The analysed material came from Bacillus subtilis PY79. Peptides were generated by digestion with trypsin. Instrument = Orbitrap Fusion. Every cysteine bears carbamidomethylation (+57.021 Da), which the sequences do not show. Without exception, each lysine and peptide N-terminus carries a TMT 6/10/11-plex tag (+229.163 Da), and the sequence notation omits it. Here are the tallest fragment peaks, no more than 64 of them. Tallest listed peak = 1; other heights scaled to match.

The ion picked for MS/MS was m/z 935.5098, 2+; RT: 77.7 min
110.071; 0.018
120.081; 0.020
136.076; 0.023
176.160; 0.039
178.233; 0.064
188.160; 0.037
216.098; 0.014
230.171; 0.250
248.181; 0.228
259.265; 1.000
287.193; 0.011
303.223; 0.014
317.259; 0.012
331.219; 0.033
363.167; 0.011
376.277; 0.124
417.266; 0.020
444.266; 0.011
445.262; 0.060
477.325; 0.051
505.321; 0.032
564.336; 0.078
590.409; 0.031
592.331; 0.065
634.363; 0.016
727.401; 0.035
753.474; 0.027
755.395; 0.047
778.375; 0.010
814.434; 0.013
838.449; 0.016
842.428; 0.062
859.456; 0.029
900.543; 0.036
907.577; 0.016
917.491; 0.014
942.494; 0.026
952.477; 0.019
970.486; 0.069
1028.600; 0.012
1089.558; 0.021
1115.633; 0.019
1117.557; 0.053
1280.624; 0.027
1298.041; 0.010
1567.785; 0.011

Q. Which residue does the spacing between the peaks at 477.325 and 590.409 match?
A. Gap of 113.084 observed, consistent with residue mass 113.084 for leucine or isoleucine (L/I).

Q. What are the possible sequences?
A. TNFYSQFYLTK (prob. 99%)

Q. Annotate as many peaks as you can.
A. 230.171 = whole tag, 376.277 = y1, 564.336 = a3, 970.486 = b6, 592.331 = b3, 842.428 = b5, 445.262 = b2, 1117.557 = b7, 477.325 = y2, 755.395 = b4, 900.543 = y5, 727.401 = a4, 331.219 = b1, 590.409 = y3, 1280.624 = b8, 753.474 = y4, 942.494 = a6, 136.076 = imm Y, 1089.558 = a7, 417.266 = a2, 120.081 = imm F, 1115.633 = y7, 952.477 = b6-H2O, 303.223 = a1, 814.434 = a5, 1028.600 = y6, 363.167 = internal-SQF

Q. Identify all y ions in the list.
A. y1, y2, y3, y4, y5, y6 and y7.

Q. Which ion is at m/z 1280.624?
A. m/z 1280.624, ion b8, the first 8 residues (TNFYSQFY), charge 1+.